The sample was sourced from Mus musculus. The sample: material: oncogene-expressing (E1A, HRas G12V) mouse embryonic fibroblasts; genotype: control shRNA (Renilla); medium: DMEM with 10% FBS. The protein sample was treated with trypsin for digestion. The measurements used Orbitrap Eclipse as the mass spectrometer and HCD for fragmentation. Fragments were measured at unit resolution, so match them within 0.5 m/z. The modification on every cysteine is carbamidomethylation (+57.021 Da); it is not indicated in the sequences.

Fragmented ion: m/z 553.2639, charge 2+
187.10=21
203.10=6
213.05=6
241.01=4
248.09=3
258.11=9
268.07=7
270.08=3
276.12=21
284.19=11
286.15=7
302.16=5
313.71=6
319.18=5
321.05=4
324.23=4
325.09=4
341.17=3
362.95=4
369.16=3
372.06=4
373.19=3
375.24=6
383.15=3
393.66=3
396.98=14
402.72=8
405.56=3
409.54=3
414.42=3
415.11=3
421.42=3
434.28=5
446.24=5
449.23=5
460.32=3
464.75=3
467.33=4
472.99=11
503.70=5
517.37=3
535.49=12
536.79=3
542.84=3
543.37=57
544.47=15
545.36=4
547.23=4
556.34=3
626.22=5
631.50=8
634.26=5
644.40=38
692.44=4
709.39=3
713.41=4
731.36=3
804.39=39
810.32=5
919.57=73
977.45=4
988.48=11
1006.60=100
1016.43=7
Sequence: VSDCTPAVEK
Probability correct: 0.99
Theoretical neutral mass: 1104.5121 Da
Precursor mass error: +1.0 ppm
Matched intensity: 65%
Bonds covered: 8 of 9
Identified fragments:
187.10,b2
258.11,y2-H2O
276.12,y2
284.19,b3-H2O
302.16,b3
375.24,y3
402.72,y7(2+)
434.28,a4
446.24,y4
503.70,y9(2+)
543.37,y5
644.40,y6
731.36,b7
804.39,y7
919.57,y8
988.48,y9-H2O
1006.60,y9